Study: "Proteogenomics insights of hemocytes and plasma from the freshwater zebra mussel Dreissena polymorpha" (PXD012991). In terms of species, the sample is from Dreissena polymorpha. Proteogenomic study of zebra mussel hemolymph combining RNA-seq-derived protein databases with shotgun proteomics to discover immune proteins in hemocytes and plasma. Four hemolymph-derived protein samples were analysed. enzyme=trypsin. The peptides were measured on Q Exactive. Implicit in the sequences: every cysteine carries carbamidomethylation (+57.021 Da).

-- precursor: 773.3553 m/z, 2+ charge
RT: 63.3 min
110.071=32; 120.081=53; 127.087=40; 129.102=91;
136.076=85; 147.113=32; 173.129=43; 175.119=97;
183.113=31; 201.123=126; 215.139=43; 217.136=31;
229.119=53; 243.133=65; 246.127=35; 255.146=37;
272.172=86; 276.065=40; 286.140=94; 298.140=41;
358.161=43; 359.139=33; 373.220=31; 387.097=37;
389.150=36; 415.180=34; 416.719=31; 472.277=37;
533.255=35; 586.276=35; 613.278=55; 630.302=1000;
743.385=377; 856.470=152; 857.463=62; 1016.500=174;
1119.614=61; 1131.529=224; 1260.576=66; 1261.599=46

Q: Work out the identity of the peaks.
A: 175.119 = y1 +R, 272.172 = y2 +P, 373.220 = y3 +T, 533.255 = y4 +C, 630.302 = y5 +P, 743.385 = y6 +L, 856.470 = y7 +I, 1016.500 = y8 +C, 1131.529 = y9 +D, 1260.576 = y10 +E, 286.140 = b3 +GDL, 415.180 = b4 +E, 255.146 = y2-NH3, 613.278 = y5-NH3, 201.123 = int DL-CO, 215.139 = int LE-CO, 229.119 = int DL, 243.133 = int LE, 276.065 = int DC, 358.161 = int DLE, 359.139 = int PCT, 389.150 = int DCI

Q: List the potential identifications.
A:
1) GDLEDCILPCTPR (almost certain)

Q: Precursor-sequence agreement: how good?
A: The expected m/z is 773.3554, making the error -0.2 ppm.

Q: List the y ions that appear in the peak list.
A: y1, y2, y3, y4, y5, y6, y7, y8, y9 and y10.

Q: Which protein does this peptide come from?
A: C-1-tetrahydrofolate synthase, cytoplasmic (DPMN_089028, A0A9D4KVM2), residues 58 to 70.

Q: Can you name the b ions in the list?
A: b3 and b4.